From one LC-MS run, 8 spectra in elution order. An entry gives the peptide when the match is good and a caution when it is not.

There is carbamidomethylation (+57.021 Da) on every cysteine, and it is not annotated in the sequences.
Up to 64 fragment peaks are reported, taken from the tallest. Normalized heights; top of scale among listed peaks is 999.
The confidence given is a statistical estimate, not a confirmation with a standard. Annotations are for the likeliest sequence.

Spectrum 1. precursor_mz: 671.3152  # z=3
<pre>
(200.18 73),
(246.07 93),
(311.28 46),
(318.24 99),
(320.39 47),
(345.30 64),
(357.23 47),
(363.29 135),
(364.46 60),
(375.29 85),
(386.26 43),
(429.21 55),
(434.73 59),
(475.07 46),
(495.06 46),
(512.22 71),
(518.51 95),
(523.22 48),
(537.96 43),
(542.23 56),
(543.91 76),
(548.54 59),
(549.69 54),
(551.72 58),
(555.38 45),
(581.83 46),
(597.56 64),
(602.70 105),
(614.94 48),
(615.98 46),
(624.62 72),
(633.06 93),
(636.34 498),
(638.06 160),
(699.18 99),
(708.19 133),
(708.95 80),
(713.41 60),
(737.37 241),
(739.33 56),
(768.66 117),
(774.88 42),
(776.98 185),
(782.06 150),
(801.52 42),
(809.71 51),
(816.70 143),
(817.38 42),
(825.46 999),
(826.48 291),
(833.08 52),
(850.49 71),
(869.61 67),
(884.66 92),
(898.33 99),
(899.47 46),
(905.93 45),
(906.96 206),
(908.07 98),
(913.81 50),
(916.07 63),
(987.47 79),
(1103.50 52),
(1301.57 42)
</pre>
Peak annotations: b2 at 200.18; y2 or y4^2+ at 246.07; b3-18 at 345.30; b3 at 363.29; y3 at 375.29; y13^3+ at 518.51; y9^2+ at 551.72; b10^2+ at 581.83; y12^2+ at 708.19; y6 at 737.37; y13^2+ at 776.98; y14^2+ at 825.46; y7 at 850.49; y15^2+ at 906.96; y8 at 987.47
Best hit: AKYPHDVVN[Deamidated]HLSCDEAR
Certainty: 90%
Bonds covered: 9 of 16

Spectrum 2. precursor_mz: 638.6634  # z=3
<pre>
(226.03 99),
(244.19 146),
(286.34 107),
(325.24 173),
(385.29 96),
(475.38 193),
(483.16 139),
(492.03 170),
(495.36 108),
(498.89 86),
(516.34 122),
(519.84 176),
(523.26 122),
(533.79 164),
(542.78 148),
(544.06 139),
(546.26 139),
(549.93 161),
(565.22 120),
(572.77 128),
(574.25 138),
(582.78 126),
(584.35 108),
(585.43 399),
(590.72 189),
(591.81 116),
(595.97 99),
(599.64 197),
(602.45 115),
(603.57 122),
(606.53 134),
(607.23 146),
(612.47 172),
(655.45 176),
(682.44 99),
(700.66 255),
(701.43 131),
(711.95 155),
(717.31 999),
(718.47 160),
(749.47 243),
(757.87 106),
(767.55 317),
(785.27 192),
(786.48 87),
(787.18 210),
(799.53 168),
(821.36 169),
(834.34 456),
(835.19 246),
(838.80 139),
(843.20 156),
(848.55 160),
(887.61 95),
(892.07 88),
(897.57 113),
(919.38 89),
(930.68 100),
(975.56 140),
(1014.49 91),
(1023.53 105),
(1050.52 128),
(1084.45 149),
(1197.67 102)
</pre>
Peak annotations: b4-18 at 325.24; b11^2+ at 542.78; y10^2+ at 574.25; y5-18 at 584.35; y5-17 at 585.43; b12^2+ at 599.64; y5 at 602.45; y6 at 717.31; y6 iso1 at 718.47; b8-18 at 749.47; b8 at 767.55; b15^2+ at 785.27; b16^2+ at 834.34; y15^2+ at 843.20; y8 at 887.61; y9 at 1050.52; b11 at 1084.45; b12 at 1197.67
Best hit: AGTITSHVPYGIN[Deamidated]QKVNN
Certainty: 80%
Next best: AGTITSHVPYGINQKVN[Deamidated]N (prob. 5%); AGTITSHVPYGINQ[Deamidated]KVNN (prob. 5%)

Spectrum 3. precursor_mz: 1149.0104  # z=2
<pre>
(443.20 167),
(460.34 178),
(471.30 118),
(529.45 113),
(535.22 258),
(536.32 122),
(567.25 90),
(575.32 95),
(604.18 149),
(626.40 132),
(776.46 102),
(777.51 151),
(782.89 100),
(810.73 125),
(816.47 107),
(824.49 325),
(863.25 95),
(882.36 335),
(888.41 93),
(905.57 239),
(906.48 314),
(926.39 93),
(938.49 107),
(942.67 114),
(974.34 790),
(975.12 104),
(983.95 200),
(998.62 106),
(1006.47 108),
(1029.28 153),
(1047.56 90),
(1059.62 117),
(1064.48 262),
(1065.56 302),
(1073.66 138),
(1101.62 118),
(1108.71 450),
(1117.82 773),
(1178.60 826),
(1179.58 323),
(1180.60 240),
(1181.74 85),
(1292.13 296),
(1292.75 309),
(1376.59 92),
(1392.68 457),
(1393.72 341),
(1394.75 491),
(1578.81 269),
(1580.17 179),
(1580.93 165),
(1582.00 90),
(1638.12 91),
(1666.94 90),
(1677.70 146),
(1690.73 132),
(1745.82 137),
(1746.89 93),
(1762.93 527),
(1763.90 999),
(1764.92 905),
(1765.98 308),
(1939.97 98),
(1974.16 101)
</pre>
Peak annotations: y4 at 460.34; b5 at 535.22; b5 iso1 at 536.32; y5 at 575.32; y7 at 776.46; y14-18^2+ at 824.49; y15^2+ at 882.36; b8-17 at 888.41; b8 at 905.57; b9 at 1006.47; y9 at 1064.48; b10-18 at 1101.62; y10 at 1178.60; y10 iso1 at 1179.58; b12-17 at 1376.59; y12 at 1392.68; y13 at 1578.81; y15-17 at 1745.82; y15-17 iso1 at 1746.89; y15 at 1762.93
Best hit: GM[Oxidation]GAW[Oxidation]PSWTLNCQNSDTLAR
Certainty: 55%

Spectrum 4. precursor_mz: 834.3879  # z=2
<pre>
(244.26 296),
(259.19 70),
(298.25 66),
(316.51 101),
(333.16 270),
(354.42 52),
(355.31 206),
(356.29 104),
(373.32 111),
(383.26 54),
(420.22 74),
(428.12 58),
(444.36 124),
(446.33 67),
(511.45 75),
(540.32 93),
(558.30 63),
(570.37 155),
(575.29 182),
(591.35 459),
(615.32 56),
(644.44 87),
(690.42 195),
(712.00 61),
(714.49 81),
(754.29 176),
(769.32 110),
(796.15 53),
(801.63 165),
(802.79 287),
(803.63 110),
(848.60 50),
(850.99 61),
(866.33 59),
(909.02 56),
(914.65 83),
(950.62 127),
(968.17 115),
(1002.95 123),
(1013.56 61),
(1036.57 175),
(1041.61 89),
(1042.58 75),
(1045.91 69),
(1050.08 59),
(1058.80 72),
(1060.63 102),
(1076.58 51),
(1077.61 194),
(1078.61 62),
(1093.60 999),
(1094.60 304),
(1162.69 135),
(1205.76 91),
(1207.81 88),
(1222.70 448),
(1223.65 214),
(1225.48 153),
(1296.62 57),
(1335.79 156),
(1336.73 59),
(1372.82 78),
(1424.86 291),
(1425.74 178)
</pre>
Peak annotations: y2 at 244.26; b3 at 333.16; y3-18 at 355.31; y3 at 373.32; y4 at 444.36; b4 at 446.33; b5-17 at 558.30; b5 at 575.29; y5 at 591.35; b6-17 at 615.32; y6 at 690.42; y8 at 1036.57; y9-17 at 1076.58; b9 at 1077.61; b9 iso1 at 1078.61; y9 at 1093.60; y9 iso1 at 1094.60; y10 at 1222.70; y10 iso1 at 1223.65; y11 at 1335.79; y11 iso1 at 1336.73
Best hit: M[Oxidation]GQLEGW[Dioxidation]QVFAEPK
Certainty: 90%
Bonds covered: 9 of 13

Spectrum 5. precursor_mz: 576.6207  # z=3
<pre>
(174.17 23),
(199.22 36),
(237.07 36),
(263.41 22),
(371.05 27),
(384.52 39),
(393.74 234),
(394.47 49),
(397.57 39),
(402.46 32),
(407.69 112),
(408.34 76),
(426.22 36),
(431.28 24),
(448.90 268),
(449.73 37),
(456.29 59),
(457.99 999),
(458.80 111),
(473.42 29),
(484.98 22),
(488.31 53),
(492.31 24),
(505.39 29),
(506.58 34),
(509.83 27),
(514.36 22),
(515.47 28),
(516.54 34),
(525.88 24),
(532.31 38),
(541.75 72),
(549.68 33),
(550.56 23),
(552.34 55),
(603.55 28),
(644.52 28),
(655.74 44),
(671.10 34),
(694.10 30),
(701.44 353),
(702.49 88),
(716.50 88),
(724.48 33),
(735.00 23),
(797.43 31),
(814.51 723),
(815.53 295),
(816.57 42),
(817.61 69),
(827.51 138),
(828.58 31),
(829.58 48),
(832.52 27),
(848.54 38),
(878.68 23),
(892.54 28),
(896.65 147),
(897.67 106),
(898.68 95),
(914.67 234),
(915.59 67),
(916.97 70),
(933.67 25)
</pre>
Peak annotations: b7^2+ at 407.69; y7-18^2+ at 448.90; y7^2+ at 457.99; y8^2+ at 514.36; b4 at 515.47; y4-17 at 552.34; b11^2+ at 644.52; b6 at 701.44; b6 iso1 at 702.49; y5 at 716.50; y6 at 817.61; y7-18 at 896.65; y7-18 iso1 at 897.67; y7 at 914.67; y7 iso1 at 915.59
Best hit: TYHIN[Deamidated]AIPTFQM[Oxidation]FK
Certainty: 95%
Bonds covered: 6 of 13

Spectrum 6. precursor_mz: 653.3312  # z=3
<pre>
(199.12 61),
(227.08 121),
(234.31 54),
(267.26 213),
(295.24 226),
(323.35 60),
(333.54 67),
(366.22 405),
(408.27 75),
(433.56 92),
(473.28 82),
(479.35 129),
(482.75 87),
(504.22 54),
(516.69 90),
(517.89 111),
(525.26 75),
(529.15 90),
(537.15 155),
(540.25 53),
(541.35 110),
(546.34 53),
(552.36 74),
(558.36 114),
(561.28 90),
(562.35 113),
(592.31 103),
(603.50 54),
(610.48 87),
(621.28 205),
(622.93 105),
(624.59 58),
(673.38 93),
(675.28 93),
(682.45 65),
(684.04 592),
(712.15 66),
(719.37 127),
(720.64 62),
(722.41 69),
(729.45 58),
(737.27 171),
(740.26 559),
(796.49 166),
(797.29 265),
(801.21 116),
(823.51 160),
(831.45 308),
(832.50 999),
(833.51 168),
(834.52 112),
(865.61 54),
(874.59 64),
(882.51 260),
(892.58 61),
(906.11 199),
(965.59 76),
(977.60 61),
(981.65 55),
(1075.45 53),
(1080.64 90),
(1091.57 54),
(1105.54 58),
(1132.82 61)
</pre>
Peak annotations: a2 at 267.26; b2 at 295.24; b3 at 366.22; y7^2+ at 433.56; b4 at 479.35; y4 at 537.15; b5 at 592.31; y11^2+ at 684.04; y6-18 at 719.37; y6 at 737.27; y12^2+ at 740.26; y13^2+ at 797.29; y14-18^2+ at 823.51; y14^2+ at 832.50; y7 at 865.61; b15^2+ at 892.58; y15^2+ at 906.11
Best hit: FFALLTPTW[Oxidation]KAETTCR
Certainty: 60%
Next best: FFALLTP[Oxidation]TWKAETTCR (prob. 15%)

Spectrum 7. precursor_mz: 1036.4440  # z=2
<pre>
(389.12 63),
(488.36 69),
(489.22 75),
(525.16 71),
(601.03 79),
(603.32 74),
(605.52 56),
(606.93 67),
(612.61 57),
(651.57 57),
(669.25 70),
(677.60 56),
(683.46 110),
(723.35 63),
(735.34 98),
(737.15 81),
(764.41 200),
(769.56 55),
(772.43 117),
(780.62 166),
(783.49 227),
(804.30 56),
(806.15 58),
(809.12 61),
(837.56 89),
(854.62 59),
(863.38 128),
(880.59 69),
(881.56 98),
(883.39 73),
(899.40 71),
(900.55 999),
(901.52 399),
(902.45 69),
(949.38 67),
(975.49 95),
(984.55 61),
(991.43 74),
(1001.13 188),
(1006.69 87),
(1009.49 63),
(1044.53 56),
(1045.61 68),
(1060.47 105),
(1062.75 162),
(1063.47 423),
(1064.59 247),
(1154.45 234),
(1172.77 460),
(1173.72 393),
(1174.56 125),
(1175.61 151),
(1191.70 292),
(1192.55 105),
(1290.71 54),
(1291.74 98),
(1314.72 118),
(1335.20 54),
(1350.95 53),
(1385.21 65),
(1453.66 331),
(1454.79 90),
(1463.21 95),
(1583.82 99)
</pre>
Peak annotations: b3 at 389.12; b6-18 at 764.41; b7-18 at 863.38; b7 at 881.56; y7-17 at 883.39; y7 at 900.55; y7 iso1 at 901.52; b8-18 at 991.43; b8 at 1009.49; y8-18 at 1045.61; y8 at 1063.47; y8 iso1 at 1064.59; b9-18 at 1154.45; b9 at 1172.77; b9 iso1 at 1173.72; y9 at 1191.70; y9 iso1 at 1192.55; y10 at 1290.71; y11 at 1453.66; y11 iso1 at 1454.79
Best hit: ICDTEYVQYPN[Deamidated]YCAFK
Certainty: 90%
Bonds covered: 6 of 15

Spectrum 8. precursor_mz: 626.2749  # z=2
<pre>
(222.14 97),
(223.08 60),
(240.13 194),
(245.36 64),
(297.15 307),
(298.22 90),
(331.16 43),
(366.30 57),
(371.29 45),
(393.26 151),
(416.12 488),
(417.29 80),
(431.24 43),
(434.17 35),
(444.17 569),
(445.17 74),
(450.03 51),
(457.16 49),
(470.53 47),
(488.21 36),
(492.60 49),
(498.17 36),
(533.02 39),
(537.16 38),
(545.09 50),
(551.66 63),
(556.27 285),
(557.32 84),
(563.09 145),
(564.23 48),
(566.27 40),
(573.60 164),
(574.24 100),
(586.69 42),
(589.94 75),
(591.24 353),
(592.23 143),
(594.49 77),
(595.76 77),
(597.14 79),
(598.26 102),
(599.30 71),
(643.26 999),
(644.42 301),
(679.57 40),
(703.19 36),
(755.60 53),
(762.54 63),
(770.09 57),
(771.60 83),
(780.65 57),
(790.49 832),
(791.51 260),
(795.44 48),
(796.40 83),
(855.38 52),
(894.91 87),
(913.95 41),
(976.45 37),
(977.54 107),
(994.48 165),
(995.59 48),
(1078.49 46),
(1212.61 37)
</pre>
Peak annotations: b2-18 at 240.13; b3-18 at 297.15; y2 at 393.26; b4-18 at 444.17; y3 at 556.27; y3 iso1 at 557.32; b5-18 at 591.24; y4 at 643.26; y4 iso1 at 644.42; y5 at 790.49; y5 iso1 at 791.51; y7-18 at 976.45; y7-17 at 977.54; y7 at 994.48; y7 iso1 at 995.59
Best hit: EQGFFSYW[Dioxidation]R
Certainty: 90%
Bonds covered: 5 of 8

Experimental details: The sample was obtained from Sus scrofa domesticus. Digestion protease: trypsin. The instrument in this experiment was LTQ Orbitrap Velos; ions were fragmented by CID. Fragment tolerance: 0.5 m/z.